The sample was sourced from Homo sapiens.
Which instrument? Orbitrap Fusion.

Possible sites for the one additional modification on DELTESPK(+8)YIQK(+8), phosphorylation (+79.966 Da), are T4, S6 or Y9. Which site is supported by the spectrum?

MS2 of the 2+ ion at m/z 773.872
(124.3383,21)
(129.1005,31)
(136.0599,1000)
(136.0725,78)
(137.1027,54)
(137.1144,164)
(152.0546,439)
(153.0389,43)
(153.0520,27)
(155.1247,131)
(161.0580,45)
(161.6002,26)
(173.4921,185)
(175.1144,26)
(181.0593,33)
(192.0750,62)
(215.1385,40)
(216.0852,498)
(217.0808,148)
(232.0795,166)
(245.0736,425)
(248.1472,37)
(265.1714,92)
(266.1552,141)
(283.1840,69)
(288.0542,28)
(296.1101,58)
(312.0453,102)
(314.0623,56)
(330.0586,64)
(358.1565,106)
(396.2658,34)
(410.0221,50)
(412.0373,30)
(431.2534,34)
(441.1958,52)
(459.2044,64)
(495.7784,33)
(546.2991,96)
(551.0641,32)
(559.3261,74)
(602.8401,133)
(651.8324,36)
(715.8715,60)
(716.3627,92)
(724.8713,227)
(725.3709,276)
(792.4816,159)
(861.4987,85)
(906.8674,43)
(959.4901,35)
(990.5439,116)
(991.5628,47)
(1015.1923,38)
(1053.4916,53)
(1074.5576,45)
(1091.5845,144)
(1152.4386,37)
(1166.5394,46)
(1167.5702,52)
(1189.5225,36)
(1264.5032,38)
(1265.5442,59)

The peptide is DELTES(ph)PK(+8)YIQK(+8), with the modification on S6. Fits S6, not T4: b4 at 459.2044 and y7 at 959.4901. Fits S6, not Y9: y4 at 559.3261 and y6 at 792.4816.

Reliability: 99%
What each peak is: {"b2": 245.0736, "parent-H3PO4^2 M+1": 725.3709, "parent-H3PO4^2": 724.8713, "y1-H2O": 137.1144, "y6": 792.4816, "a2": 217.0808, "y9-H3PO4": 1091.5845, "y2-NH3": 266.1552, "y10-H3PO4^2": 602.8401, "y1": 155.1247, "y8-H3PO4": 990.5439, "b3": 358.1565, "y9-H3PO4^2": 546.2991, "y2-H2O": 265.1714, "y11^2": 716.3627, "y7-H3PO4": 861.4987, "imm Y": 136.0725, "y4": 559.3261, "y2": 283.1840, "b4": 459.2044, "b9-H3PO4": 1053.4916, "b4-H2O": 441.1958, "y8-H3PO4 M+1": 991.5628, "y10^2": 651.8324, "y7": 959.4901, "y7-H3PO4^2": 431.2534, "y3": 396.2658, "y8-H3PO4^2": 495.7784}